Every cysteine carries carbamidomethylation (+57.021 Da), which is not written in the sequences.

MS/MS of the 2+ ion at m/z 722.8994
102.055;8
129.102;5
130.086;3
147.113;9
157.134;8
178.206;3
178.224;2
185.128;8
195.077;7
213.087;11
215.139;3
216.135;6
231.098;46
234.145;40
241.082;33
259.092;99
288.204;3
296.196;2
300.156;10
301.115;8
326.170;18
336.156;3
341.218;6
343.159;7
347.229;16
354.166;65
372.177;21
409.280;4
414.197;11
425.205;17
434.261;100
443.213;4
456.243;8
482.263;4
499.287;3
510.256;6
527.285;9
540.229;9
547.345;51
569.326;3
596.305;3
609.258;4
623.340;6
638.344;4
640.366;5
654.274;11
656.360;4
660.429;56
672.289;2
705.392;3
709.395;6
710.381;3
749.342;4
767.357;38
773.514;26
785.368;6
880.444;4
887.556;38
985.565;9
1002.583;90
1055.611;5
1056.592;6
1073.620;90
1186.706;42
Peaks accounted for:
147.113: y1
234.145: y2
347.229: y3
434.261: y4
547.345: y5
660.429: y6
773.514: y7
887.556: y8
1002.583: y9
1073.620: y10
1186.706: y11
259.092: b2
372.177: b3
443.213: b4
672.289: b6
785.368: b7
129.102: y1-H2O
130.086: y1-NH3
216.135: y2-H2O
985.565: y9-NH3
1055.611: y10-H2O
1056.592: y10-NH3
241.082: b2-H2O
354.166: b3-H2O
425.205: b4-H2O
540.229: b5-H2O
654.274: b6-H2O
767.357: b7-H2O
880.444: b8-H2O
102.055: a1
231.098: a2
157.134: int(LA-CO)
185.128: int(LA)
300.156: int(LAD)
301.115: int(ADN)
341.218: int(NLL)
343.159: int(DNL)
414.197: int(LADN)
456.243: int(DNLL)
What it could be:
1) EELADNLLISLSK: high, 99%
Share of listed intensity explained: 89%
Backbone bonds with an ion: 11 of 12
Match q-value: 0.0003
Specificity: one end was not made by the enzyme
Order not shown by the fragments: none

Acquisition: The sample: run type: standard; material: synthetic tryptic peptide pool. Measured on Orbitrap Fusion ETD (HCD). The sample consists of synthetic peptides.